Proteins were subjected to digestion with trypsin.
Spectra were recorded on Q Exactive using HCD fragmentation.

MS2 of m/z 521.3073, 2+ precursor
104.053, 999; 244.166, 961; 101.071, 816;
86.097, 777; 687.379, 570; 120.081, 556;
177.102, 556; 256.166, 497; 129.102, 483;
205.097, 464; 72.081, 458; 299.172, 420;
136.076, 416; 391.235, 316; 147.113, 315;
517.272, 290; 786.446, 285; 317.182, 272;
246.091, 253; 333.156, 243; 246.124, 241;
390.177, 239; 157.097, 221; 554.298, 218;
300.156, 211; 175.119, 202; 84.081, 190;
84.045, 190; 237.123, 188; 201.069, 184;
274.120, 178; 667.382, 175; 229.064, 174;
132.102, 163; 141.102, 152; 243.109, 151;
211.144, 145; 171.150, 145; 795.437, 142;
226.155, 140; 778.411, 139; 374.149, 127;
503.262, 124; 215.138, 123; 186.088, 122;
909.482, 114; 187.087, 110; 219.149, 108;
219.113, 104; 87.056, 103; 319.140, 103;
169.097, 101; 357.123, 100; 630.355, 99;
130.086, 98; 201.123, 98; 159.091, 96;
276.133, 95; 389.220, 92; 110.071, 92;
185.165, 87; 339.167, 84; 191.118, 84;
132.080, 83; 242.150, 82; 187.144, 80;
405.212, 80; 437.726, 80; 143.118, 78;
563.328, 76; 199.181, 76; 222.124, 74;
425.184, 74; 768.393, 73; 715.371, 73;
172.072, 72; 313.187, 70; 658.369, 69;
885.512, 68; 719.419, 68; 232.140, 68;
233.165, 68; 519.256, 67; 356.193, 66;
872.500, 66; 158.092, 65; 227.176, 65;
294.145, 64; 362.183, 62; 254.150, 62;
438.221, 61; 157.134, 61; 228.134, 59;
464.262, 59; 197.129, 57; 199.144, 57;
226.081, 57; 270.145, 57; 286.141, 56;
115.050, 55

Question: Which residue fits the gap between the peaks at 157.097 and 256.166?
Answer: Subtraction gives 99.069, which matches the residue mass of valine (V) (99.068).

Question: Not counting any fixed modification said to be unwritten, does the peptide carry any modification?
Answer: The answer is no.

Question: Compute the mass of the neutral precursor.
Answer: First m/z − 1.00728, then × 2: 1040.600 Da.

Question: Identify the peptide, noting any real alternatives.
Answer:
- GVVVGLGVEGR | 99%

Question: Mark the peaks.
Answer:
imm(V): 72.081
imm(E-H2O): 84.045
imm(L/I): 86.097
a2: 129.102
b2: 157.097
y1-NH3: 158.092
y1: 175.119
internal GLG: 228.134
y2: 232.140
b3: 256.166
internal GVE: 286.141
y5: 517.272
y6: 630.355
y7: 687.379
y8: 786.446
y9: 885.512

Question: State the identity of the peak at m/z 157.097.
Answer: That's b2 at m/z 157.097, in other words the first 2 residues (GV), charge 1+.

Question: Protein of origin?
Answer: Sushi domain-containing protein (PSYICH_LOCUS945, A0A9P0CDB1), residues 199 to 209.

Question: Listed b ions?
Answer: b2 and b3.